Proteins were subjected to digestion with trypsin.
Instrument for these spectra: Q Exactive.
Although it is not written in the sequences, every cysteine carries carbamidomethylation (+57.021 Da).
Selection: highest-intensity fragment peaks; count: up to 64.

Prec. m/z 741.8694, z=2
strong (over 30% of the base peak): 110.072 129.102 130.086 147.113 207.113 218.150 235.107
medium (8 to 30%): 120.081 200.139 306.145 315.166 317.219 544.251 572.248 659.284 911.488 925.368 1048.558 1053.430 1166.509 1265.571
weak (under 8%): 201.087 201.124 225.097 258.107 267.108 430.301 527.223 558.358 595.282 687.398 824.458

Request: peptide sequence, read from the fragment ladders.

The precursor m/z of 741.8694 at charge 2+ translates to a neutral mass of 1481.724 Da.

y ions in order from the C-terminus, measured from water plus a proton (19.018):
y1 147.113: +128.095 = K
y2 218.150: +71.037 = A
y3 317.219: +99.069 = V
y4 430.301: +113.082 = L/I
y5 558.358: +128.057 = Q
y6 687.398: +129.040 = E
y7 824.458: +137.060 = H
y8 911.488: +87.030 = S
y9 1048.558: +137.070 = H
Subtracting the last y ion from MH+: 434.17 = an open gap

b ladder from the N-terminus, baseline proton = 1.007:
b2 235.107: +234.100 = possibly A + Y, or F + S, or H + P
b3 306.145: +71.038 = A
b5 572.248: +266.103 = possibly E + H
b6 659.284: +87.036 = S
b8 925.368: +266.084 = possibly E + H
b9 1053.430: +128.062 = Q
b10 1166.509: +113.079 = L/I
b11 1265.571: +99.062 = V
Remainder from the last b ion to MH+ minus water: 199.15 = possibly A + K

b 306.145 plus y 1048.558 differs from the neutral mass plus two protons by 129.04 = E

Combined: <234.100>AEHSHEQLVAK. These steps give only the mass of each gap. Mass does not tell L from I, so L stands for either.

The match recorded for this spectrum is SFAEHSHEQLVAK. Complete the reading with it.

234.100 Da is SF, whose residues add up to 234.100.
Peptide mass: 1481.726 Da (calculated).

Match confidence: 99%
Peak labels:
147.113,y1
218.150,y2
317.219,y3
430.301,y4
558.358,y5
687.398,y6
824.458,y7
911.488,y8
1048.558,y9
235.107,b2
306.145,b3
572.248,b5
659.284,b6
925.368,b8
1053.430,b9
527.223,b9++
1166.509,b10
1265.571,b11
129.102,y1-H2O
130.086,y1-NH3
200.139,y2-H2O
201.124,y2-NH3
207.113,a2
544.251,a5
201.087,int(AE)
225.097,int(HS)
258.107,int(EQ)
267.108,int(EH)
110.072,Imm-H
120.081,Imm-F